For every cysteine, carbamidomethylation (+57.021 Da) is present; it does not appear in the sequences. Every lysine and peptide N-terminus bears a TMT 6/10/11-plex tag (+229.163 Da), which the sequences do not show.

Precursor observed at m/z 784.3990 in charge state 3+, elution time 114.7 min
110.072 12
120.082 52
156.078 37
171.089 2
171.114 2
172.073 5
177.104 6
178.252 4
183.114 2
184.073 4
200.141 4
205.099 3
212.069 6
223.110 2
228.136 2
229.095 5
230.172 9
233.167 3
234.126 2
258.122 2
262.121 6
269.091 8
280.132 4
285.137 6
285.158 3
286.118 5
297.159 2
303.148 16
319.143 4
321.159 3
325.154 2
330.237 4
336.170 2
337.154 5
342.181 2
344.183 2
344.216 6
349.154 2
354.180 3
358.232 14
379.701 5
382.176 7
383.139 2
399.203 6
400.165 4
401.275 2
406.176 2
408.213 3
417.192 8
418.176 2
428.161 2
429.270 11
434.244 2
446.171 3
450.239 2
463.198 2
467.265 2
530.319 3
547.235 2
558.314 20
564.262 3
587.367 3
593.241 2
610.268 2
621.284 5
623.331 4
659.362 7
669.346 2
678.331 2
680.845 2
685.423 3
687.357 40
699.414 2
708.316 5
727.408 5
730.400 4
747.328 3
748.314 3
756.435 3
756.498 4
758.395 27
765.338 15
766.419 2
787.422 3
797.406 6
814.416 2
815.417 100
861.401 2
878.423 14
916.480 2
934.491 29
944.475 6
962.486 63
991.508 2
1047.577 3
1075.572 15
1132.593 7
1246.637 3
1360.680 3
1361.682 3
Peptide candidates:
  QAEEAGFLGNNILGSGFNFH: 0.99
Formula: C103[13C]4H156N27[15N]O32 | Monoisotopic mass: 2350.1545 Da | Error: +8.8 ppm | Backbone bonds with an ion: 19 of 19 | Protein match: NADH dehydrogenase (Quinone) (Dhaf_1397, B8FNS8) | Protein positions: 253-272 | Protein's organism: Desulfitobacterium hafniense | Order not fixed by the main ion series: none
Peaks accounted for: 110.072 = immonium H | 120.082 = immonium F | 156.078 = y1 | 171.114 = internal LG | 172.073 = internal GN | 177.104 = internal GF-CO | 200.141 = internal NI-CO | 205.099 = internal GF | 228.136 = internal NI | 229.095 = internal NN | 230.172 = cleaved tag | 234.126 = internal FN-CO | 262.121 = internal FN | 285.137 = y2-H2O | 285.158 = internal LGN | 286.118 = internal GNN | 303.148 = y2 | 319.143 = internal GFN | 330.237 = a1 | 342.181 = internal NNI | 349.154 = internal GSGF | 358.232 = b1 | 399.203 = internal LGNN | 400.165 = y3-NH3 | 401.275 = a2 | 406.176 = internal SGFN | 417.192 = y3 | 429.270 = b2 | 530.319 = a3 | 547.235 = y4-NH3 | 558.314 = b3 | 564.262 = y4 | 621.284 = y5 | 659.362 = a4 | 669.346 = b4-H2O | 687.357 = b4 | 708.316 = y6 | 730.400 = a5 | 747.328 = y7-H2O | 748.314 = y7-NH3 | 758.395 = b5 | 765.338 = y7 | 787.422 = a6 | 797.406 = y15 2+ | 815.417 = b6 | 861.401 = y8-NH3 | 878.423 = y8 | 934.491 = a7 | 944.475 = b7-H2O | 962.486 = b7 | 991.508 = y9 | 1047.577 = a8 | 1075.572 = b8 | 1132.593 = b9 | 1246.637 = b10 | 1360.680 = b11 | 1361.682 = b11 M+1

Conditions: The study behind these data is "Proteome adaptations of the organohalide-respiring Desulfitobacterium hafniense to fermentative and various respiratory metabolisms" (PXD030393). Taxonomy: Desulfitobacterium hafniense DCB-2. Experimental condition: strain: DCB-2; material: cells; extract: OFF-Gel peptide fraction; fraction: 02. Protease used: trypsin. Mass spectrometer Orbitrap Fusion Lumos, fragmentation HCD.